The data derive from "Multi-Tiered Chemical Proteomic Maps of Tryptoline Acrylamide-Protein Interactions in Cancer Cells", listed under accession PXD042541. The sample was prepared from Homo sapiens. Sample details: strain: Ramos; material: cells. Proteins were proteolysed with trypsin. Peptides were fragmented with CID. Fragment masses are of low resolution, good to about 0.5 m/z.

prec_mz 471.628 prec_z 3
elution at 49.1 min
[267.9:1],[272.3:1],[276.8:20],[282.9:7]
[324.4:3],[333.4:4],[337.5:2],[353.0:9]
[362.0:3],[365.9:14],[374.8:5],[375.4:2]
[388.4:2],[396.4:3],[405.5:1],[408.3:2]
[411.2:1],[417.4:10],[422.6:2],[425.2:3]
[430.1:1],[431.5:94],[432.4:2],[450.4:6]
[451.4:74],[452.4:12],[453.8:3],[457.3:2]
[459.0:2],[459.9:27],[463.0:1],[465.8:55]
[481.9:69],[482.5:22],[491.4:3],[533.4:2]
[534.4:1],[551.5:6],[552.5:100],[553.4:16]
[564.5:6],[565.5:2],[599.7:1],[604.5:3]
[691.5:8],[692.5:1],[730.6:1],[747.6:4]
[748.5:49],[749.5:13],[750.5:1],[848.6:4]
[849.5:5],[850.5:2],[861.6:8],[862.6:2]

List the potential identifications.
[+304.2071]-ADLSGITK[+304.2071] (99%)

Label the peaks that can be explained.
451.4: y1
552.5: y2
276.8: y2^2
333.4: y3^2
362.0: y4^2
491.4: b2
604.5: b3
691.5: b4
748.5: b5
374.8: b5^2
861.6: b6
431.5: b6^2
481.9: b7^2
353.0: y4-H2O^2
365.9: b5-H2O^2
465.8: precursor-H2O^3
452.4: y1 13C
553.4: y2 13C
692.5: b4 13C
749.5: b5 13C
862.6: b6 13C

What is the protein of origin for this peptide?
Kallistatin (SERPINA4, P29622), residues 346 to 353 (other genes whose proteins hold it: 1).

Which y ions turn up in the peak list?
y1, y2, y3 and y4.

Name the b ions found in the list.
b2, b3, b4, b5, b6 and b7.